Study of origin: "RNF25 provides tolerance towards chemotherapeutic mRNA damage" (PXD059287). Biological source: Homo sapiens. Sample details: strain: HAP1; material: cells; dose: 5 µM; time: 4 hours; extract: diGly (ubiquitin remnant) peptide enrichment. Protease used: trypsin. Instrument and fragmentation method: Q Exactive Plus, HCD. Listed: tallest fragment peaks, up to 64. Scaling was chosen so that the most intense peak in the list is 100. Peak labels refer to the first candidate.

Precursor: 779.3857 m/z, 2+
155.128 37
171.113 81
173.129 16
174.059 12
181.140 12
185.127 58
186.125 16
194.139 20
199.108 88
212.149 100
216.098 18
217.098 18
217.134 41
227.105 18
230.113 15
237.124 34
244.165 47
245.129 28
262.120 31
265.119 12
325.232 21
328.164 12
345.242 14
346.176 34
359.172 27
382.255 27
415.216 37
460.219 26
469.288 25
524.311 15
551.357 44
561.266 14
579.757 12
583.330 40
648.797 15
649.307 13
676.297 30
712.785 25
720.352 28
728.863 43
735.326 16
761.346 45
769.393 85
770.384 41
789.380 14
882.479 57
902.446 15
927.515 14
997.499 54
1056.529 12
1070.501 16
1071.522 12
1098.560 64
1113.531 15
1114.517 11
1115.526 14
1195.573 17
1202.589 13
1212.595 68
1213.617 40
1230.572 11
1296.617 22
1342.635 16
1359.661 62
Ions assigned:
155.13	y1
171.11	a2
194.14	y2-H2O
199.11	b2
212.15	y2
216.10	int NT
217.13	int PF-CO
245.13	int PF
262.12	int FN
325.23	y3
328.16	b3-H2O
346.18	b3
359.17	int PFN
382.26	y4
460.22	b4
469.29	y5
561.27	b5
583.33	y6
676.30	b6
720.35	y14-NH3 2+
728.86	y14 2+
769.39	y8
770.38	parent-H2O 2+
789.38	b7
882.48	y9
997.50	y10
1098.56	y11
1195.57	y12-NH3
1212.60	y12
1342.64	y13-NH3
1359.66	y13
Best match: TPFNTDLGENSGIGK(+8)
Confidence: 0.99
Mods: a heavy SILAC label on K15 | Formula: C60[13C]6H104N16[15N]2O25 | Theoretical neutral mass: 1556.7562 Da | Intensity explained: 65% | Bond coverage: 13 of 14 | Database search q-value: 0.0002 | Species: Homo sapiens | Precursor neutral mass: 1556.757 Da